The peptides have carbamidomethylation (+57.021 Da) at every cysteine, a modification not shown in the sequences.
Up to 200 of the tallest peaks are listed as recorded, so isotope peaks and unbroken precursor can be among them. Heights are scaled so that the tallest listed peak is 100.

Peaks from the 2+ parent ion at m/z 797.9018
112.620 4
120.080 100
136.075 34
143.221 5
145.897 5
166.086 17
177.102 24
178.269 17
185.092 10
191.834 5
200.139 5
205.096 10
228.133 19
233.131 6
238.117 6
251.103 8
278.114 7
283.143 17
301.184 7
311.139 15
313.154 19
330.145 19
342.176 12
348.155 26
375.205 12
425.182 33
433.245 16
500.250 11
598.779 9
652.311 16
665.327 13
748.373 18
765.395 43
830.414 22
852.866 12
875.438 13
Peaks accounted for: y1 +F 166.086, y2 +F 313.154, y7 830.414, b2 +FY 311.139, b3 +N 425.182, b5 +IN 652.311, b6 +L 765.395, b6-17 748.373, a2 283.143, internal GF-28 177.102, internal PS 185.092, internal NI-28 200.139, internal GF 205.096, internal NI 228.133, internal SY 251.103, internal YN 278.114, internal PSY-18 330.145, internal NIN 342.176, internal PSY 348.155, internal PSYLGF 665.327, F immonium 120.080, Y immonium 136.075
Call: FYNINLPSYLGFF (very strong, 99%)
Elemental formula: C81H107N15O19 | Error: +1.4 ppm | Share of listed intensity explained: 79% | Bond coverage: 6 of 12 | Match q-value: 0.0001 | Source protein: PTS system glucose-specific EIICBA component (ptsG, Q99X32) | Termini: one end was not made by the enzyme | Order not shown by the fragments: F1-Y2, I4-N5, P7-G11

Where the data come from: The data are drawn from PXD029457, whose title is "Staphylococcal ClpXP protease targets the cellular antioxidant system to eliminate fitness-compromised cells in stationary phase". The sample was obtained from Staphylococcus aureus. 100 µg protein reduced (DTT), alkylated (iodoacetamide), trypsin digested, C18 cleaned; 500 ng on 50 cm PepMap C18 nanoLC, 155 min gradient; Orbitrap Fusion Lumos DDA, HCD, MS1 120k, MS2 30k. The proteins were cleaved with trypsin. Data acquired on Orbitrap Fusion Lumos.